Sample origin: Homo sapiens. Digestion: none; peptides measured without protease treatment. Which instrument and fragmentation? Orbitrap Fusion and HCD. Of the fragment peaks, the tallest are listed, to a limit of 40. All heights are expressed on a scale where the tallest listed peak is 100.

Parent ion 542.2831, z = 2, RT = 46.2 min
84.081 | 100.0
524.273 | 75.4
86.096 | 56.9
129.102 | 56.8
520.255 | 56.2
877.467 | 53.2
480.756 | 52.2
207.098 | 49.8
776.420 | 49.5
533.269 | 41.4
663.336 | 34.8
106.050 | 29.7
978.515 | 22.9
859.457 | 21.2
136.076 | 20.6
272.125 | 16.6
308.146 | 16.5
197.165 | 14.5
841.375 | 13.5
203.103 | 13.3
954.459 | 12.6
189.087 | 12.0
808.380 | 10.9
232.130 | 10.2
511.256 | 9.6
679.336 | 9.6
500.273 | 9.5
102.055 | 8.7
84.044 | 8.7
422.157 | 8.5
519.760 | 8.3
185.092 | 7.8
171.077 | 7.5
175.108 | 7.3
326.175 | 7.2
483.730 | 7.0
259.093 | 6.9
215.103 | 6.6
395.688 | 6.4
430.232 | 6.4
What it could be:
* KLEEYITTS | 99%
Modifications: none
Calculated monoisotopic mass: 1082.5496 Da
Intensity explained: 62%
Bonds covered: 5 of 8
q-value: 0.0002
From protein: Structural maintenance of chromosomes protein 1A (SMC1A, Q14683)
Position in protein: 437-445
Neutral mass: 1082.552 Da
Matched peaks:
84.044: imm(E-18)
84.081: imm(K-17)
86.096: imm(L/I)
102.055: imm(E)
106.050: y1
136.076: imm(Y)
175.108: internal TT-28
185.092: internal TT-18
189.087: y2-18
203.103: internal TT
207.098: y2
259.093: internal EE
308.146: y3
422.157: internal EEY
430.232: b7-18^2
480.756: b8-18^2
500.273: b4
663.336: b5
776.420: b6
859.457: b7-18
877.467: b7
978.515: b8